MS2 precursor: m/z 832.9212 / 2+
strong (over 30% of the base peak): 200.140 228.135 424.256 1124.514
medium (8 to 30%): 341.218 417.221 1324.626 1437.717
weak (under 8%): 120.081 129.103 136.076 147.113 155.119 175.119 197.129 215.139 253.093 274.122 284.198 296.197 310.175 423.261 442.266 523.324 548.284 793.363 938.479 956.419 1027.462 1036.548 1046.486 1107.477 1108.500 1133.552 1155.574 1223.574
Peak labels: 175.119 y1+ +R, 417.221 y3+ +NQ, 793.363 y6+ +FND, 956.419 y7+ +Y, 1027.462 y8+ +A, 1124.514 y9+ +P, 1223.574 y10+ +V, 1324.626 y11+ +T, 1437.717 y12+ +I, 228.135 b2+ +[Carbamidomethyl]-AV, 341.218 b3+ +I, 442.266 b4+ +T, 1107.477 y9-NH3+, 424.256 b4-H2O+, 523.324 b5-H2O+, 200.140 a2+, 197.129 int VP, 215.139 int IT, 120.081 imm(F), 136.076 imm(Y)
Best match: [Carbamidomethyl]-AVITVPAYFNDNQR
Certainty: more likely than not, 70%

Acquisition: The sample was prepared from Verticillium dahliae JR2. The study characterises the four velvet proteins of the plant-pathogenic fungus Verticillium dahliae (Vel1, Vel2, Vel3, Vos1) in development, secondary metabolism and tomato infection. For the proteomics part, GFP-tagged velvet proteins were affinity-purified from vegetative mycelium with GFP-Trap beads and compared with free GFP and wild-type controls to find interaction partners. Recorded for this sample: strain: JR2; material: mycelium; medium: potato dextrose medium; time: 72 h growth; extract: GFP-Trap affinity pull-down. Peptides were produced with trypsin as the protease. Instrument used: Q Exactive HF. Peaks come from MaxQuant's processed lists, in which most multiply charged fragments are given as 1+.